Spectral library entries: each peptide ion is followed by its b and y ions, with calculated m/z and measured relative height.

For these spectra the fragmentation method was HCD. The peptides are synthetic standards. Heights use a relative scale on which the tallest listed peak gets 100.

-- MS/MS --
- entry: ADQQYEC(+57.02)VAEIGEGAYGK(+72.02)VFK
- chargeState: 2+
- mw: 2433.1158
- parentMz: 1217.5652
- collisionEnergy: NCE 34
m/z (Th),height,ion
187.071,25,b2
294.181,27,y2
315.130,34,b3
443.188,30,b4
593.366,25,y4
650.387,66,y5
813.451,48,y6
941.509,41,y8
1070.552,31,y9
1127.573,100,y10
1240.657,56,y11
1369.700,46,y12
1440.737,66,y13

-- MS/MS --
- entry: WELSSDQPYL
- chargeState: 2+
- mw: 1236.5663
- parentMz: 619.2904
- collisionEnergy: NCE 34
m/z (Th),height,ion
132.102,23,y1
295.165,78,y2
316.129,98,b2
392.218,100,y3
429.213,26,b3
516.245,19,b4
718.304,40,b6
846.363,66,b7

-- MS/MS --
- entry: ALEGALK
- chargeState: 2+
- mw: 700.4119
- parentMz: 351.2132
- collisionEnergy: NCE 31
m/z (Th),height,ion
147.113,17,y1
185.128,41,b2
194.631,1,y4^2+
259.153,2,y5^2+
260.197,3,y2
314.171,4,b3
315.695,5,y6^2+
331.234,1,y3
371.193,6,b4
388.255,33,y4
442.230,1,b5
517.298,100,y5
555.314,1,b6
630.382,20,y6

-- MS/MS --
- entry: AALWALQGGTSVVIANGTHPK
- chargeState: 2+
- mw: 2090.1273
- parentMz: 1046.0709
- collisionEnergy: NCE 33
m/z (Th),height,ion
147.113,25,y1
244.166,28,y2
256.166,41,b3
442.245,54,b4
513.282,69,b5
626.366,29,b6
653.337,26,y6
724.374,48,y7
837.458,44,y8
936.526,30,y9
1122.627,38,y11
1280.696,34,y13
1337.717,100,y14
1465.776,53,y15
1578.860,23,y16
1649.897,31,y17

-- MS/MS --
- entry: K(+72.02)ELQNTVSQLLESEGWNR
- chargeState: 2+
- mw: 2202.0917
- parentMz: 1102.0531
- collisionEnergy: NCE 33
m/z (Th),height,ion
175.119,15,y1
289.162,9,y2
330.166,51,b2
443.250,39,b3
475.241,3,y3
532.263,35,y4
571.309,10,b4
661.305,11,y5
685.352,6,b5
748.337,47,y6
786.399,4,b6
877.380,42,y7
972.500,2,b8
990.464,44,y8
1100.558,2,b9
1103.548,33,y9
1231.607,23,y10
1318.639,100,y11
1417.707,38,y12
1518.755,28,y13
1632.798,35,y14
1760.856,13,y15
1873.940,6,y16

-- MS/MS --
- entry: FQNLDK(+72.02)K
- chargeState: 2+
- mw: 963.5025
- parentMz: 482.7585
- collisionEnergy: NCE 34
m/z (Th),height,ion
147.113,11,y1
276.134,34,b2
288.174,1,y4^2+
345.195,1,y5^2+
347.229,100,y2
390.177,7,b3
409.224,1,y6^2+
462.256,42,y3
503.261,1,b4
575.340,23,y4
618.288,1,b5
689.383,79,y5
817.441,10,y6

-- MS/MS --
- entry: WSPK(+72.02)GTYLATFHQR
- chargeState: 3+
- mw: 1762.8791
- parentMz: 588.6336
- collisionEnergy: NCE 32
m/z (Th),height,ion
175.119,39,y1
220.622,14,y3^2+
274.119,25,b2
286.147,6,b4^2+
294.156,14,y4^2+
303.178,22,y2
344.680,11,y5^2+
380.198,13,y6^2+
436.741,7,y7^2+
440.236,40,y3
518.272,20,y8^2+
538.774,1,b9^2+
568.796,1,y9^2+
571.287,5,b4
587.305,31,y4
597.307,16,y10^2+
688.353,100,y5
697.365,9,y11^2+
745.891,45,y12^2+
759.390,71,y6
789.407,8,y13^2+
795.391,2,b13^2+
872.474,28,y7
892.420,4,b7
1005.504,2,b8
1035.537,13,y8
1136.585,3,y9
1177.589,1,b10
1193.606,35,y10
1393.722,5,y11

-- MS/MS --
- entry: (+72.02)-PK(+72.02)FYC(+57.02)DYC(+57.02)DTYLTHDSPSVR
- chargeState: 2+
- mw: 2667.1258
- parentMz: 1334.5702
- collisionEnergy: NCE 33
m/z (Th),height,ion
170.081,6,b1
175.119,16,y1
370.197,100,b2
458.272,12,y4
517.266,19,b3
545.304,43,y5
638.320,7,y11^2+
660.331,9,y6
797.390,22,y7
898.438,25,y8
1275.633,9,y11

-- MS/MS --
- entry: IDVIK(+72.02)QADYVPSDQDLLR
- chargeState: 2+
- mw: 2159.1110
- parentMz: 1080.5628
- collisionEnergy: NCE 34
m/z (Th),height,ion
175.119,24,y1
229.118,16,b2
288.203,6,y2
328.187,37,b3
401.287,23,y3
441.271,5,b4
516.314,3,y4
641.387,5,b5
644.373,33,y5
759.400,4,y6
769.445,2,b6
840.483,2,b7
846.432,4,y7
943.484,100,y8
955.509,2,b8
1042.553,23,y9
1118.573,2,b9
1205.616,33,y10
1320.643,21,y11
1391.680,27,y12
1519.739,14,y13
1719.855,9,y14

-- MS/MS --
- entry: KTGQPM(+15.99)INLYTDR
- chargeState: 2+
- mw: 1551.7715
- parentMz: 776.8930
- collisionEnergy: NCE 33
m/z (Th),height,ion
175.119,74,y1
230.150,13,b2
391.194,18,y3
391.196,18,y6^2+
415.230,15,b4
554.257,16,y4
569.782,28,y9^2+
662.322,89,y11^2+
667.341,13,y5
712.846,8,y12^2+
781.384,23,y6
894.468,28,y7
1041.503,9,y8
1138.556,100,y9
1323.636,18,y11
1424.684,14,y12